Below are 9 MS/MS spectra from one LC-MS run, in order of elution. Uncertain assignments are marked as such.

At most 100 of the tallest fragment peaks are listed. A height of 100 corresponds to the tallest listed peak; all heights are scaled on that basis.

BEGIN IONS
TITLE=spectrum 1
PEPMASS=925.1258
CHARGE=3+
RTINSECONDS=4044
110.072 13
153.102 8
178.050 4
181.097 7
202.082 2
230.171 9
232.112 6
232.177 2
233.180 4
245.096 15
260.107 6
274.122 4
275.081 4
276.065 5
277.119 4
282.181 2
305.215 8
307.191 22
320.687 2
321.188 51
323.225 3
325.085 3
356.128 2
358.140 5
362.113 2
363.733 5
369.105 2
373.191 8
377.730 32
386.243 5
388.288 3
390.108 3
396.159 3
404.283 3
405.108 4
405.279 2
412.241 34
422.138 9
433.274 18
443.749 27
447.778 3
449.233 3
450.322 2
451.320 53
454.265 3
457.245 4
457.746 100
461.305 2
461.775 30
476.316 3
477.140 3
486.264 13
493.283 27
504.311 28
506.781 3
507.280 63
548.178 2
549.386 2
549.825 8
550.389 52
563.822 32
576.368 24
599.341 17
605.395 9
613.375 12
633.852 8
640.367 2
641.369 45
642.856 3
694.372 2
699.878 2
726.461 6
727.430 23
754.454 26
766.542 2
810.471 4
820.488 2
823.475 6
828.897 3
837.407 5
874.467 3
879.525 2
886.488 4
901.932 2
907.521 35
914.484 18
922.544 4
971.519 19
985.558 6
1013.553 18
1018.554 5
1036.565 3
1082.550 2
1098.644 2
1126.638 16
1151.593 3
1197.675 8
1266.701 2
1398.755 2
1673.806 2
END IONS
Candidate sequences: unassigned

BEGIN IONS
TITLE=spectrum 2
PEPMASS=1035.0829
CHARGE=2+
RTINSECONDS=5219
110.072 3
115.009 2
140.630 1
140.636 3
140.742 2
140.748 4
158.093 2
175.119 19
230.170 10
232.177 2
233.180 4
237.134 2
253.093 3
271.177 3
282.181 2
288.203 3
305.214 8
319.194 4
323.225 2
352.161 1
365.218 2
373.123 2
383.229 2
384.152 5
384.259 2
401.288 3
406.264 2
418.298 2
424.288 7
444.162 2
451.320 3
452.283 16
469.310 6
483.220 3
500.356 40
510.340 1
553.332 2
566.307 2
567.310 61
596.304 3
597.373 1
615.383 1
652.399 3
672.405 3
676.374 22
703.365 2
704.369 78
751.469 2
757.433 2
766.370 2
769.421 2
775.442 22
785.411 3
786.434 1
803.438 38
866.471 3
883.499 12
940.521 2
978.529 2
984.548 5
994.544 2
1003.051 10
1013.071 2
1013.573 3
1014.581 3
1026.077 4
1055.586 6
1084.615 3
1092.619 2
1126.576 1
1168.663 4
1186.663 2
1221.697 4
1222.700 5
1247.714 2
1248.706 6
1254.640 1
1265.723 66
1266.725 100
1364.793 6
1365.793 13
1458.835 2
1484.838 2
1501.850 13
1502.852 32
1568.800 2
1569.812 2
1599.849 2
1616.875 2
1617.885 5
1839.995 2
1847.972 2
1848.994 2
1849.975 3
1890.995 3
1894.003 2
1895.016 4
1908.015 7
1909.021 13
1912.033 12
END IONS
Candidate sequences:
* (tmtpro)-FDHVPLATPNGDVLIR at M+1 - near certain, 99%
Mods: a TMTpro tag on the N-terminus
Intensity explained: 80%
Taxon: Homo sapiens
Peak assignments: y(12) 13C (1266.725); b(3) (704.369); y(12) (1265.723); b(2) (567.310); y(4) (500.356); b(4) (803.438); y(14) 13C (1502.852); a(3) (676.374); a(4) (775.442); y(1) (175.119); b(1) (452.283); y(14) (1501.850); y(13) 13C (1365.793); y(8) (883.499); cleaved tag (305.214); a(1) (424.288); y(10) (1055.586); y(13) (1364.793); y(12)-NH3 (1248.706); y(9) (984.548); y(15) 13C (1617.885); internal PNGD (384.152); y(11) (1168.663); y(2)-NH3 (271.177); immonium H (110.072); y(3) (401.288); b(6) 13C (1014.581); b(7) (1084.615); internal PNGDV (483.220); b(6) (1013.573); y(2) (288.203); internal DH (253.093); internal PNGDVL (596.304); y(8)-NH3 (866.471); y(6) (672.405); internal PLA (282.181); y(1)-NH3 (158.093); b(12) 13C (1569.812); y(15) (1616.875); y(7)-NH3 (769.421); y(15)-NH3 (1599.849); internal PLAT (383.229); internal HV (237.134); b(12) (1568.800); y(12)-H2O (1247.714); y(3)-NH3 (384.259); y(5)-H2O (597.373); internal DHV (352.161); y(5) (615.383)

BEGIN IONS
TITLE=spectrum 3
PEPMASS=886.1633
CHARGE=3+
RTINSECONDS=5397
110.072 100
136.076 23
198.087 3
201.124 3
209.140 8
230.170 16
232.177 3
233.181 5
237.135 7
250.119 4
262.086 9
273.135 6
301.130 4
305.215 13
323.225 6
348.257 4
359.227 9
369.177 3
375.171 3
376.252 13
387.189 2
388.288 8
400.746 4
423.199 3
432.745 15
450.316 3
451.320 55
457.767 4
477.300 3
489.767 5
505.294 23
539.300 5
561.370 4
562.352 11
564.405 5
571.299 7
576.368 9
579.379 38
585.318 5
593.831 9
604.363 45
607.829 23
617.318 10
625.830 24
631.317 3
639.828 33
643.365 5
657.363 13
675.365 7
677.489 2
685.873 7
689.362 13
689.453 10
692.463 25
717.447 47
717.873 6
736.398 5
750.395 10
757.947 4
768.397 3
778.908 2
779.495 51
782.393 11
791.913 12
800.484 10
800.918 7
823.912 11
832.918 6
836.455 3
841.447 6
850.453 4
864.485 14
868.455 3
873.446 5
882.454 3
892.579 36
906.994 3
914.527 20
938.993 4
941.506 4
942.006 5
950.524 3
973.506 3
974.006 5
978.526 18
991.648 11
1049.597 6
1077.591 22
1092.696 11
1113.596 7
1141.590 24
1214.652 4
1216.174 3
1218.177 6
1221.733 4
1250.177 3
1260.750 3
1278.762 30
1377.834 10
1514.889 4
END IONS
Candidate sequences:
* (tmtpro)-AEVIM(ox)NYHVGETVLSLQK(tmtpro) at M+1 - near certain, 99%
Mods: a TMTpro tag on the N-terminus, oxidation on M5 and a TMTpro tag on K18
Intensity explained: 74%
Taxon: Homo sapiens
Peak assignments: immonium H (110.072); y(1) (451.320); y(4) (779.495); b(4) (717.447); b(3) (604.363); y(2) (579.379); y(5) (892.579); b(8)++ (639.828); y(9) (1278.762); y(3) (692.463); b(7) (1141.590); b(2) (505.294); immonium Y (136.076); b(7)-CH4SO (1077.591); b(6)-CH4SO (914.527); b(6) (978.526); b(5) (864.485); b(1) (376.252); cleaved tag (305.215); b(9)++ (689.362); b(12)-H2O++ (823.912); y(2)-NH3 (562.352); y(6) (991.648); y(7) (1092.696); b(11)++ (782.393); a(4) (689.453); b(5)-CH4SO (800.484); y(10) (1377.834); internal M(ox)N (262.086); a(3) (576.368); internal HV-CO (209.140); internal HV (237.135); a(7) (1113.596); b(10)++ (717.873); b(12)++ (832.918); internal YH-CO (273.135); b(13)-H2O++ (873.446); b(15)-H2O++ 13C (974.006); y(2)-H2O (561.370); b(8)-CH4SO (1214.652); y(11)++ (757.947); b(14)++ (938.993); internal YH (301.130); a(1) (348.257); y(8) (1221.733); y(11) (1514.889); y(9)-H2O (1260.750); b(15)-H2O++ (973.506); b(13)++ (882.454); internal TV (201.124); internal HVGE (423.199); internal IM(ox)N (375.171); a(2) (477.300); b(8)-NH3++ (631.317); internal VGET (387.189)

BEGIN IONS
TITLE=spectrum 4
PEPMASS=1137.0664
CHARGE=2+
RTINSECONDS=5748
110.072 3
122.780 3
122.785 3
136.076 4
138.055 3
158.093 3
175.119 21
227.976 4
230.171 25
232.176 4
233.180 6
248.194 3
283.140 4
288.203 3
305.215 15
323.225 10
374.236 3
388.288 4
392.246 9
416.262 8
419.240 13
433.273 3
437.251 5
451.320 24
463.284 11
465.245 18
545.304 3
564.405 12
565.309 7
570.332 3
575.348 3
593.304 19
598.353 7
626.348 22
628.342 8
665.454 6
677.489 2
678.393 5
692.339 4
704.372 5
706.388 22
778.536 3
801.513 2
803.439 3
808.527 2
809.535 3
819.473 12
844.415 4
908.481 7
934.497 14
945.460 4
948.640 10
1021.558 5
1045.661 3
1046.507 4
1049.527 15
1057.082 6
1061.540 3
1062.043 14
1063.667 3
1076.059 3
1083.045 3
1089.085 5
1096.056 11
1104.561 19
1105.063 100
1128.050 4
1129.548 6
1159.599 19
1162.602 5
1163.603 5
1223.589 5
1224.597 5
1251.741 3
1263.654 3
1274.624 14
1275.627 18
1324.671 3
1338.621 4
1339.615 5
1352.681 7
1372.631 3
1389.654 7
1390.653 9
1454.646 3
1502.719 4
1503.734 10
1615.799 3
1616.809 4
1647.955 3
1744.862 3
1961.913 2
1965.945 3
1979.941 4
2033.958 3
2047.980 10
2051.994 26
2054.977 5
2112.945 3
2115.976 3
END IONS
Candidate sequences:
* (tmtpro)-C(cam)QLLDDLTTSEM(ox)EQLR at M+1 - near certain, 99%
Mods: a TMTpro tag on the N-terminus, carbamidomethylation on C1 and oxidation on M12
Intensity explained: 51%
Taxon: Homo sapiens
Peak assignments: precursor-CH4SO++ 13C (1105.063); b(3) (706.388); y(1) (175.119); y(10)-CH4SO (1159.599); b(2) (593.304); precursor-CH4SO++ (1104.561); b(1) (465.245); y(11)-CH4SO 13C (1275.627); cleaved tag (305.215); b(6) (1049.527); y(11)-CH4SO (1274.624); b(5) (934.497); b(4) (819.473); y(12)-CH4SO 13C (1390.653); y(3) (416.262); y(5)-CH4SO (628.342); y(12)-CH4SO (1389.654); a(2) (565.309); y(10) 13C (1224.597); a(3) (678.393); a(1) (437.251); b(7) 13C (1163.603); y(10) (1223.589); b(7) (1162.602); y(11) 13C (1339.615); y(9)-CH4SO (1046.507); y(8)-CH4SO (945.460); precursor-NH3++ (1128.050); y(5) (692.339); y(7)-CH4SO (844.415); y(11) (1338.621); y(4) (545.304); b(8) (1263.654); y(2) (288.203); y(1)-NH3 (158.093)

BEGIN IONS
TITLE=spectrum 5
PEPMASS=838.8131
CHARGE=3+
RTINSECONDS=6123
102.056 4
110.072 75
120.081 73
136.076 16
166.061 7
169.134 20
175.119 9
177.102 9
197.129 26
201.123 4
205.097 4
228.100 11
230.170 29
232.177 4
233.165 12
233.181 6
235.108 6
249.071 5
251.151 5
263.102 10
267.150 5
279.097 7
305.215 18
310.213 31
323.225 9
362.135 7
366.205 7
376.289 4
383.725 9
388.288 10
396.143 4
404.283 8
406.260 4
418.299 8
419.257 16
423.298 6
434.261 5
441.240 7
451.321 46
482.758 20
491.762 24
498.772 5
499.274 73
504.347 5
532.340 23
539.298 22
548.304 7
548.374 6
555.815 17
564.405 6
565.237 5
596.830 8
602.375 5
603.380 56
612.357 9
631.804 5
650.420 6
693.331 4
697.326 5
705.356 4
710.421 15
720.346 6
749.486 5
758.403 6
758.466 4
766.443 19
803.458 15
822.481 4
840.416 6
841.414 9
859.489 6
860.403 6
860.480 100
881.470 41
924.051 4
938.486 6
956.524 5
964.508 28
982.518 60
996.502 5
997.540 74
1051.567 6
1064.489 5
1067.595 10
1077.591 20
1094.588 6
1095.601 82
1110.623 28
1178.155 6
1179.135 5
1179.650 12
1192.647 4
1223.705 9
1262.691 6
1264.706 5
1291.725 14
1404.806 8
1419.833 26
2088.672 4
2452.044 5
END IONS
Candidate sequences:
* (tmtpro)-NLAYDTLPVLIHGN(-nh3)GPTK(tmtpro) - likely, 70%
Peak assignments: y(6) (860.480); b(7) (1095.601); immonium H (110.072); y(7) (997.540); y(7)++ (499.274); b(6) (982.518); b(3) (603.380); y(1) (451.321); b(5) (881.470); internal LPV (310.213); y(8) (1110.623); b(6)-H2O (964.508); internal PV (197.129); y(11) (1419.833); b(2) (532.340); internal PV-CO (169.134); b(7)-H2O (1077.591); b(4) (766.443); cleaved tag (305.215); y(8)++ (555.815); immonium Y (136.076); b(1) (419.257); y(5) (803.458); y(11)++ (710.421); b(9) (1291.725); y(9) (1223.705); y(9)++ (612.357); b(10) (1404.806); internal YD (279.097); internal LPVL (423.298); internal AY (235.108); internal IH (251.151); a(2) (504.347); y(15)++ (956.524); b(8) (1192.647)

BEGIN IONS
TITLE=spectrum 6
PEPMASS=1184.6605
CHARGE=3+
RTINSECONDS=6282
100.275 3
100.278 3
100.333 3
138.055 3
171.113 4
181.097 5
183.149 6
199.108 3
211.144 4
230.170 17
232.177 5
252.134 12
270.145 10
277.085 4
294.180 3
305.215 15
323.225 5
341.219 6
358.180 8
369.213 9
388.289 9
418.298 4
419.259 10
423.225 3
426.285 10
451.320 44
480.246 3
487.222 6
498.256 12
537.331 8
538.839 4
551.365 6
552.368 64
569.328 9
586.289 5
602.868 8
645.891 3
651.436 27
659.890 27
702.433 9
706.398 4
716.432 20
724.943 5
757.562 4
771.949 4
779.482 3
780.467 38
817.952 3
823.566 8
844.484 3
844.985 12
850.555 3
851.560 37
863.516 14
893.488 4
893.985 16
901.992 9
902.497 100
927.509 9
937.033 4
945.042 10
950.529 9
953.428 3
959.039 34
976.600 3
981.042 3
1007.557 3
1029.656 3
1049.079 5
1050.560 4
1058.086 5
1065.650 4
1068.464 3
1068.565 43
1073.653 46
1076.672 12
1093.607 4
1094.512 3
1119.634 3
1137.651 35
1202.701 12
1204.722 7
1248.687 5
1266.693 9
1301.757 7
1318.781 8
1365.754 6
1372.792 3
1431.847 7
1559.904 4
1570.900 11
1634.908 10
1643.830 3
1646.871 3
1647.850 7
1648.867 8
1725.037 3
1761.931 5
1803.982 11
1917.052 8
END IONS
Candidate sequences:
* (tmtpro)-NK(tmtpro)PQQNLQEDLPTAVEPLM(ox)EVTK(tmtpro) at M+1 - near certain, 99%
Mods: a TMTpro tag on the N-terminus, a TMTpro tag on K2, oxidation on M19 and a TMTpro tag on K23
Intensity explained: 75%
Taxon: Homo sapiens
Peak assignments: b(10)++ (902.497); y(2) (552.368); y(7)-CH4SO (1073.653); y(1) (451.320); b(2) (851.560); y(7) (1137.651); b(11)++ (959.039); b(6)++ (659.890); y(3) (651.436); b(7)++ (716.432); b(10)-NH3++ (893.985); cleaved tag (305.215); y(5)-CH4SO (863.516); b(4) (1076.672); internal PTA-H2O (252.134); b(9)++ (844.985); y(8)-CH4SO (1202.701); internal PTAVE (498.256); b(10) (1803.982); y(12)-CH4SO (1570.900); y(12) (1634.908); internal PTA (270.145); b(1) (419.259); b(2)++ (426.285); y(5) (927.509); y(7)++ (569.328); y(8) (1266.693); internal PTAV (369.213); b(11)-NH3++ (950.529); internal PLM(ox) (358.180); b(6) (1318.781); a(2) (823.566); b(5)++ (602.868); y(7)-CH4SO++ (537.331); b(11) (1917.052); b(7) (1431.847); b(6)-NH3 (1301.757); b(5) (1204.722); internal EPLM(ox) (487.222); internal LP-CO (183.149); y(9) (1365.754); internal PT-H2O (181.097); b(13)-H2O++ (1049.079); b(13)++ (1058.086); y(8)-H2O (1248.687); internal PLM(ox)EV (586.289); b(4)++ (538.839); b(8)-NH3++ (771.949); internal M(ox)E (277.085); internal LP (211.144); internal AV (171.113); b(14)++ (1093.607); b(10)-H2O++ (893.488); b(8) (1559.904); y(7)-H2O (1119.634); y(12)++ (817.952); y(6)-CH4SO (976.600); internal PT (199.108); y(10)-CH4SO (1372.792); b(12)++ (1007.557)

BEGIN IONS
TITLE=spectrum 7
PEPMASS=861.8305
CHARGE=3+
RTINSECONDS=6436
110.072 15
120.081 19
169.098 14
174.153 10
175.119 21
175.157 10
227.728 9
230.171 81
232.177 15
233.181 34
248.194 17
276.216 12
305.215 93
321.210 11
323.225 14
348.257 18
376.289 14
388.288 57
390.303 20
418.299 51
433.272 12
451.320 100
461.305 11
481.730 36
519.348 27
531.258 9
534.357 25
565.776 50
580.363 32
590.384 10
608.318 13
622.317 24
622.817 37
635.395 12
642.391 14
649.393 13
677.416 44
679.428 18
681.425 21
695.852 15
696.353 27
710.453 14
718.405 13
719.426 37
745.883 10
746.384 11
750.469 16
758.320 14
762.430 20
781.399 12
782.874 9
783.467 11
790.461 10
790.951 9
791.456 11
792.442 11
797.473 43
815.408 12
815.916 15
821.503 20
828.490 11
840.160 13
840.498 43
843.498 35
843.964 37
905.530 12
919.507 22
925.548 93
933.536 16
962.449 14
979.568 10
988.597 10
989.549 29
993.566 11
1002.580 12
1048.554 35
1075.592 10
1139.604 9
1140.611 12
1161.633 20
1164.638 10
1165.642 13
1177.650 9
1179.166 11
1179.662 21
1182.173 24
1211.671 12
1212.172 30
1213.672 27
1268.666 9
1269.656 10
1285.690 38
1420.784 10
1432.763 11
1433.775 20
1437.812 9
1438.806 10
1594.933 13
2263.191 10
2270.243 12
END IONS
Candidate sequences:
* (tmtpro)-LTAEAEELK(tmtpro)PFFM(ox)K(tmtpro) at M+1 - near certain, 99%
Mods: a TMTpro tag on the N-terminus, a TMTpro tag on K9, oxidation on M13 and a TMTpro tag on K14
Intensity explained: 34%
Taxon: Homo sapiens
Peak assignments: y(1) (451.320); cleaved tag (305.215); y(5)-CH4SO (925.548); b(1) (418.299); precursor-CH4SO+++ 13C (840.498); b(9)++ (797.473); b(4) (719.426); b(7) (1048.554); y(5) (989.549); b(2) (519.348); y(2)-CH4SO (534.357); b(6) (919.507); y(3)-CH4SO (681.425); a(1) (390.303); b(8) (1161.633); immonium F (120.081); precursor-CH4SO+++ (840.160); y(4)-CH4SO (828.490); b(3) (590.384); b(5) (790.461)

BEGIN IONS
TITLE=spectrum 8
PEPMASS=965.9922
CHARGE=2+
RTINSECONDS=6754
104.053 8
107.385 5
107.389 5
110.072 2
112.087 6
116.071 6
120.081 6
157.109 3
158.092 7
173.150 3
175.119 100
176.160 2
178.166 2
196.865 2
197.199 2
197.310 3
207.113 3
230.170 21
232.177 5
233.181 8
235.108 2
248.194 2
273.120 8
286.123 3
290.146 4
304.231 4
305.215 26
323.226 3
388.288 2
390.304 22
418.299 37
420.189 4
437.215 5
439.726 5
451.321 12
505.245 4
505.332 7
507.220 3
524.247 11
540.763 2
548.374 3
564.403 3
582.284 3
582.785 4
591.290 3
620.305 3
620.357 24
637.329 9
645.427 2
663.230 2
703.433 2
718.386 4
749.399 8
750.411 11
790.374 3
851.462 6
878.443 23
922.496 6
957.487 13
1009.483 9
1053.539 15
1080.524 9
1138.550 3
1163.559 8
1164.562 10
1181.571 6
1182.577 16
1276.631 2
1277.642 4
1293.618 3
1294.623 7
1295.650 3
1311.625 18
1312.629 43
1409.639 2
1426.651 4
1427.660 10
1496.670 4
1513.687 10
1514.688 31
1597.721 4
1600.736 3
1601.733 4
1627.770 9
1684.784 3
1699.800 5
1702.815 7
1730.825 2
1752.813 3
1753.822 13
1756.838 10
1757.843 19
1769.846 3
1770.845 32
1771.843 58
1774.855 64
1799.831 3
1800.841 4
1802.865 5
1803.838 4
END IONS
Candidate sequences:
* (tmtpro)-LSDEEMATILSFN(deam)R - near certain, 99%
Mods: a TMTpro tag on the N-terminus and deamidation on N13
Precursor error: +1.0 ppm
Intensity explained: 49%
Peak assignments: y(1) (175.119); b(1) (418.299); cleaved tag (305.215); b(3) (620.357); b(5) (878.443); a(1) (390.304); y(11) (1311.625); y(10) (1182.577); y(9) (1053.539); y(4) (524.247); y(6) (750.411); y(10)-H2O (1164.562); y(13) (1513.687); b(6) (1009.483); y(5) (637.329); b(7) (1080.524); immonium M (104.053); b(4) (749.399); b(8)-H2O (1163.559); y(2)-NH3 (273.120); y(1)-NH3 (158.092); b(2) (505.332); immonium R-NH3 (112.087); y(8) (922.496); b(8) (1181.571); immonium F (120.081); y(7) (851.462); y(3) (437.215); y(2) (290.146); y(13)-NH3 (1496.670); y(10)-H2O++ (582.785); y(3)-NH3 (420.189); y(12) (1426.651); y(5)-NH3 (620.305); y(4)-NH3 (507.220); internal SF-CO (207.113); y(11)-H2O (1293.618); y(1)-H2O (157.109); b(9)-H2O (1276.631); internal SF (235.108)

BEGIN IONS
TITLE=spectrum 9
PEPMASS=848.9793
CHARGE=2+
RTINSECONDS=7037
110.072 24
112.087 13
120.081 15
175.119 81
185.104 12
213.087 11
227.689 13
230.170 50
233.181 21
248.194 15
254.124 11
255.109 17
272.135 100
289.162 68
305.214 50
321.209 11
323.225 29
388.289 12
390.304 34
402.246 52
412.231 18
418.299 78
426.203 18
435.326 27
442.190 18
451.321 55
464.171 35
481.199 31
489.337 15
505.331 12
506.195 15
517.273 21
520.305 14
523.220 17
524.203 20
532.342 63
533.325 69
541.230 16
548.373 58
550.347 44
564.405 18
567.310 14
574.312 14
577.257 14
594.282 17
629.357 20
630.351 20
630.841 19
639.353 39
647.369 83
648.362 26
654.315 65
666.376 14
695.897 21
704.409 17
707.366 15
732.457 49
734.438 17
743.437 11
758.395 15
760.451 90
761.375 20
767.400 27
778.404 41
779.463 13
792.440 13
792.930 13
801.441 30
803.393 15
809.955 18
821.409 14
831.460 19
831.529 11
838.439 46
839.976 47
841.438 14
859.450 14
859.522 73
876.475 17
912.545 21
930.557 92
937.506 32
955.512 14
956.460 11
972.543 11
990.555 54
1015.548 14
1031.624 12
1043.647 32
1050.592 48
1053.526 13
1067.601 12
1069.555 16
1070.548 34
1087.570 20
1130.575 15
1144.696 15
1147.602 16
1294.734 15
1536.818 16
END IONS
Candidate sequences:
* (tmtpro)-LDNLVAILDINR with an aluminium ion in place of three protons (+23.958 Da) (unlocalised) - very likely, 90%
Taxon: Homo sapiens
Peak assignments: y(2)-NH3 (272.135); b(6) (930.557); b(4) (760.451); b(3) (647.369); y(1) (175.119); b(1) (418.299); b(5) (859.522); b(2) (533.325); y(2) (289.162); y(5) (654.315); y(3) (402.246); cleaved tag (305.214); a(4) (732.457); y(9) (1050.592); precursor-H2O++ (839.976); y(7) (838.439); a(1) (390.304); y(8) (937.506); b(7) (1043.647); y(6) (767.400); b(6)-H2O (912.545); y(4)-NH3 (524.203); b(3)-H2O (629.357); y(4)-H2O (523.220); y(4) (541.230); y(10)-NH3 (1147.602); y(7)-NH3 (821.409); y(10)-NH3++ (574.312); immonium R-NH3 (112.087); a(2) (505.331); a(5) (831.529)

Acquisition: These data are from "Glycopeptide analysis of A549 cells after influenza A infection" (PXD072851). Experimental condition: organism: Homo sapiens; influenza A virus; strain: A549; material: cells; fraction: F13. The peptides result from digestion with trypsin. Peptide fragmentation: HCD.